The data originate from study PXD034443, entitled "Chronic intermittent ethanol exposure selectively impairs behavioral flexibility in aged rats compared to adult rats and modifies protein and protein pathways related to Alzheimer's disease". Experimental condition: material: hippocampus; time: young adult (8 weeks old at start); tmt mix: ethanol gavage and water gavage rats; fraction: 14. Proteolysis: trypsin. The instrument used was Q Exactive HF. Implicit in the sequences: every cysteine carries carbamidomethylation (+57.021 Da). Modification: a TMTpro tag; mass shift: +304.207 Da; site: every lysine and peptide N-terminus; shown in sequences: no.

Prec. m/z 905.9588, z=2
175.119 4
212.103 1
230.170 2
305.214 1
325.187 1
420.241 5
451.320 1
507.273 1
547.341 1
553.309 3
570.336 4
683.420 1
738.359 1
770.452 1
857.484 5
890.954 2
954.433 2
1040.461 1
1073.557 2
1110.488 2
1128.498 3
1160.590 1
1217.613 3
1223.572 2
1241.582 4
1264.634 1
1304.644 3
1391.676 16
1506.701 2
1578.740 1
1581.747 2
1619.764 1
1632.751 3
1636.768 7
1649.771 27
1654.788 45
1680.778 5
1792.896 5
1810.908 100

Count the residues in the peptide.
It contains 15 residues.

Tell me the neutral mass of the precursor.
Neutral mass: 1809.903 Da; formula: (m/z − 1.00728) × 2.

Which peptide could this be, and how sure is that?
1) N[+0.9840]SSGSSESSLPNLAR - 0.99

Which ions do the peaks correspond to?
175.119	y1
570.336	y5
683.420	y6
770.452	y7
857.484	y8
1073.557	y10
1160.590	y11
1217.613	y12
1304.644	y13
1391.676	y14
420.241	b1
507.273	b2
738.359	b5
954.433	b7
1128.498	b9
1241.582	b10
553.309	y5-NH3
1110.488	b9-H2O
1223.572	b10-H2O
1619.764	b14-NH3
1810.908	precursor
325.187	LPN internal
305.214	whole tag

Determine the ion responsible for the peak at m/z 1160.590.
You are looking at y11 at m/z 1160.590, which corresponds to the last 11 residues (SSESSLPNLAR), charge 1+.

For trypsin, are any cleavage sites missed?
Zero missed sites.